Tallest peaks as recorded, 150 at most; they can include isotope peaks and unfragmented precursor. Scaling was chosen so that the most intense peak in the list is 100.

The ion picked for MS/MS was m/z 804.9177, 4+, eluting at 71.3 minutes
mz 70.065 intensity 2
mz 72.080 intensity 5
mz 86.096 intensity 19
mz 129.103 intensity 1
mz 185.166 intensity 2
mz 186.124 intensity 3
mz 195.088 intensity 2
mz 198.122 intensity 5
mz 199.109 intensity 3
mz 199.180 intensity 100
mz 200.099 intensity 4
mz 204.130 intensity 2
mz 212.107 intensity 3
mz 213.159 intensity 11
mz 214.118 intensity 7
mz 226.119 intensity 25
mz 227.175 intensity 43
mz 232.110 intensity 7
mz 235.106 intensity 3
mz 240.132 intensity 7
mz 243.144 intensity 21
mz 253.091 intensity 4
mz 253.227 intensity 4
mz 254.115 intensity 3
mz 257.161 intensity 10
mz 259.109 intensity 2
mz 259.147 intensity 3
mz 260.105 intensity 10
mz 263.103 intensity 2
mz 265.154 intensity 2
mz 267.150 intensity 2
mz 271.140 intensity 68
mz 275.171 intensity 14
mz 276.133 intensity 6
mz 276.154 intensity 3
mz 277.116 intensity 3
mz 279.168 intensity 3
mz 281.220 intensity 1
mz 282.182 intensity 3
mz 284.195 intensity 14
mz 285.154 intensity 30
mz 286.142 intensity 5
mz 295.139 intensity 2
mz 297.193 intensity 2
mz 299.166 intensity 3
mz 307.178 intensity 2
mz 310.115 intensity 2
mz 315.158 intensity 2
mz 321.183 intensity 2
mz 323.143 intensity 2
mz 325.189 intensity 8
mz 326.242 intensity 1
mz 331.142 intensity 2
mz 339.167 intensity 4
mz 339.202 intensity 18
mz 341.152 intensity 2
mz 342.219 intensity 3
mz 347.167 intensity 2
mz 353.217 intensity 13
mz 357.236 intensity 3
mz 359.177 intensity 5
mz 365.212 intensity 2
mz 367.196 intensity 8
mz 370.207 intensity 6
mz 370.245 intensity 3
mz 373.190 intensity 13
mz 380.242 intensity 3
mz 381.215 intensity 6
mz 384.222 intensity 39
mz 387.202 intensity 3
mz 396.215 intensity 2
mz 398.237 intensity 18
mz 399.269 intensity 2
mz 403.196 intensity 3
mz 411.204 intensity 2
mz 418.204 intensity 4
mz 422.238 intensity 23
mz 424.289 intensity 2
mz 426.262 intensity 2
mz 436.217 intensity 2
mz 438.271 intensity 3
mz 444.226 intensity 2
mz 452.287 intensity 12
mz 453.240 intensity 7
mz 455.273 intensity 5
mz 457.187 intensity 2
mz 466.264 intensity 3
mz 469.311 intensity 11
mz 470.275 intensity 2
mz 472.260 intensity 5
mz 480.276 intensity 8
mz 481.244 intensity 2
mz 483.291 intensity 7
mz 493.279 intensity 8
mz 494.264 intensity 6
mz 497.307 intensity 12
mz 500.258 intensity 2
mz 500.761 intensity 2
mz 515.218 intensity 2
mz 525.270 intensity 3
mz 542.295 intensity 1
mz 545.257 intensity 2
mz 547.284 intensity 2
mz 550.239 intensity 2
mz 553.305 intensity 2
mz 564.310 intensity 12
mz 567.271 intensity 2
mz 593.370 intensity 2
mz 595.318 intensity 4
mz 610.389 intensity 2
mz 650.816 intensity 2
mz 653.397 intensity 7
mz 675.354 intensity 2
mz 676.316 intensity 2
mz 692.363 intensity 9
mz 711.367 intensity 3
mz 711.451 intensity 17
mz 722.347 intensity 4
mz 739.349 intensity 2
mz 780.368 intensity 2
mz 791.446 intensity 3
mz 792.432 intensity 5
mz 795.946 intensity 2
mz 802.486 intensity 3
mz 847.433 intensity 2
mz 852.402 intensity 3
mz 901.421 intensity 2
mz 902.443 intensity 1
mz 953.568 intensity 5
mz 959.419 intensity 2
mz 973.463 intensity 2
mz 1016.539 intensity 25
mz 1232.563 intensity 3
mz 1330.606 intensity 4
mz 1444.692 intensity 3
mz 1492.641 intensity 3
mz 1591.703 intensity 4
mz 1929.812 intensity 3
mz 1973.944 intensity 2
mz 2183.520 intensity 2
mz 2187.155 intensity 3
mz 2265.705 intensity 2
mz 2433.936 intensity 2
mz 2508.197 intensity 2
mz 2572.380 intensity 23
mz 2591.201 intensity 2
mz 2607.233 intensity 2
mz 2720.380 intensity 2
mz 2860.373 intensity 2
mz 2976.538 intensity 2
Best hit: LLGNVLVC(cam)VLAH(cam)HFGHDFNPQVQAAFQK
P(correct): 10%
Could also be: LLGNVLVC(cam)VLAHH(cam)FGHDFNPQVQAAFQK (prob. 10%); LLGNVLVC(cam)VLAHHFGH(cam)DFNPQVQAAFQK (prob. 10%); LLGNVLVC(cam)VLAHHFGHD(cam)FNPQVQAAFQK (prob. 10%)
Same sequence; the site is what is uncertain.
Explained peaks, assuming the first: 70.065 [P immonium]; 72.080 [V immonium]; 86.096 [L/I immonium]; 129.103 [y(1)-H2O]; 199.180 [a(2)]; 227.175 [b(2)]; 257.161 [y(2)-H2O]; 271.140 [internal GNV]; 275.171 [y(2)]; 284.195 [b(3)]; 285.154 [internal LGN]; 310.115 [internal GHD]; 325.189 [internal PQV]; 347.167 [internal AFQ]; 370.207 [internal VQAA]; 370.245 [a(4)]; 373.190 [internal LVC(cam)]; 381.215 [b(4)-NH3]; 384.222 [internal LGNV]; 396.215 [y(7)(2+)]; 398.237 [b(4)]; 418.204 [internal QAAF]; 422.238 [y(3)]; 444.226 [internal C(cam)VLA]; 453.240 [internal PQVQ]; 469.311 [a(5)]; 472.260 [internal VLVC(cam)]; 480.276 [b(5)-NH3]; 493.279 [y(4)]; 497.307 [b(5)]; 500.258 [y(9)-NH3(2+)]; 500.761 [y(9)-NH3(2+) 13C]; 547.284 [y(5)-NH3]; 564.310 [y(5)]; 593.370 [b(6)-NH3]; 595.318 [internal PQVQAA]; 610.389 [b(6)]; 675.354 [y(6)-NH3]; 692.363 [y(6)]; 791.446 [y(7)]; 1016.539 [y(9)]; 2508.197 [y(21)]; 2607.233 [y(22)]; 2720.380 [y(23)]

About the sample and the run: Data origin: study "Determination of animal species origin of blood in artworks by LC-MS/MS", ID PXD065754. Sample details: extract: tryptic peptide digest. Enzyme: trypsin. For these measurements the instrument was timsTOF HT.